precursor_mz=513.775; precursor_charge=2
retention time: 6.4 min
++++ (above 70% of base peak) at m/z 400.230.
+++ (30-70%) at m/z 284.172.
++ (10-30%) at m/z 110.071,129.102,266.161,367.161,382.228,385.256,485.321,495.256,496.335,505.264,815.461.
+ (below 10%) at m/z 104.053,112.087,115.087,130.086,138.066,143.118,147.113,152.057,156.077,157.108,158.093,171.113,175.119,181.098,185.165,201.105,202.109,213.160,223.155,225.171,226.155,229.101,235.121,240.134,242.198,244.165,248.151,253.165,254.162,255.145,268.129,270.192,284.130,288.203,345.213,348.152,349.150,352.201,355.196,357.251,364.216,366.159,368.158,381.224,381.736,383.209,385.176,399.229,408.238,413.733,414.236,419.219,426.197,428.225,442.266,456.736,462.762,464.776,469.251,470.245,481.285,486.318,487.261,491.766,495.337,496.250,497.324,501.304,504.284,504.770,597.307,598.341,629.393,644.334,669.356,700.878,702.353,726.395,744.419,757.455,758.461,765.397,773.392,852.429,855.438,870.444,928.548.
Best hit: PRATNGPASR
Assignment confidence: strong
Could also be: -
Molecular formula: C41H71N17O14
Explained intensity: 11%
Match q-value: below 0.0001
Protein's organism: Akkermansia muciniphila
Measured neutral mass: 1025.535 Da
Explained peaks: imm R-NH3 (112.087) | y1-H2O (157.108) | y1-NH3 (158.093) | y1 (175.119) | b2 (254.162) | b8 2+ (383.209) | b4-H2O (408.238) | y9-NH3 2+ (456.736) | y5-H2O (469.251) | y5 (487.261) | precursor-H2O 2+ (504.770) | precursor-NH3 2+ (505.264) | b6 (597.307) | y7 (702.353) | b8 (765.397) | y8 (773.392) | b9 (852.429)

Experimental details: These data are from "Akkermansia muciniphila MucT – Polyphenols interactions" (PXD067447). Material from Akkermansia muciniphila ATCC BAA-835 was analysed. Sample details: strain: MucT (ATCC BAA-835); material: cells; medium: basal medium; treatment: vehicle control; time: 21 h. The peptides come from proteins digested with trypsin. Instrument = Orbitrap Exploris 480; fragmentation = HCD.